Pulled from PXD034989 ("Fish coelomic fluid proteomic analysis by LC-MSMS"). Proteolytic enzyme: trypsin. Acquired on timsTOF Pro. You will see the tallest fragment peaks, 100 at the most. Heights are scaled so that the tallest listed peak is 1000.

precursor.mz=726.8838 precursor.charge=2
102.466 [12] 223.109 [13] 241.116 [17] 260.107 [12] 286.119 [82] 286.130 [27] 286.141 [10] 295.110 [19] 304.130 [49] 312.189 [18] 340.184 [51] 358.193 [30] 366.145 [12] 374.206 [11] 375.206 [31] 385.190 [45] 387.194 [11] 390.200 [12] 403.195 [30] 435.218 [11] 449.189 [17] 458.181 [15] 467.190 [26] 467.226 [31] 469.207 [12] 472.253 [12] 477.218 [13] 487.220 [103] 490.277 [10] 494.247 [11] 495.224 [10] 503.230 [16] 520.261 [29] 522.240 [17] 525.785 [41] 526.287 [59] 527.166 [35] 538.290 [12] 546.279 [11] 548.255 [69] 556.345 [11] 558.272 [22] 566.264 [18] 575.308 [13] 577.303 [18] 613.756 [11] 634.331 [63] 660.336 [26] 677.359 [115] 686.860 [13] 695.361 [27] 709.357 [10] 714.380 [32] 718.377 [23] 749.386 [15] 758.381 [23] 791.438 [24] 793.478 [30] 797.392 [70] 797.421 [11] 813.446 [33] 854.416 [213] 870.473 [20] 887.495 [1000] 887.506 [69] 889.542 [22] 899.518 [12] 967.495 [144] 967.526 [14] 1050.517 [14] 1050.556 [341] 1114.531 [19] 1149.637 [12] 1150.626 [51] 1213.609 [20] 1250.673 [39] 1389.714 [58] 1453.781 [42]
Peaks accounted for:
467.23 y3
677.36 y5
887.50 y7
1050.56 y8
525.79 y8^2
1149.64 y9
575.31 y9^2
1250.67 y10
304.13 b3
403.20 b4
566.26 b5
660.34 y5-NH3
870.47 y7-NH3
286.12 b3-H2O
385.19 b4-H2O
548.26 b5-H2O
758.38 b7-H2O
375.21 a4
718.38 precursor-NH3^2
374.21 int. YPL
Match: MATVYPLPIYER
Confidence: confident, 99%
Modifications: none
Calculated monoisotopic mass: 1451.7483 Da
Mass error: +3.3 ppm
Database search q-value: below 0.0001
Neutral mass: 1451.753 Da
Residues whose order the peaks leave open: M1-A2, P6-L7, P8-I9, Y10-R12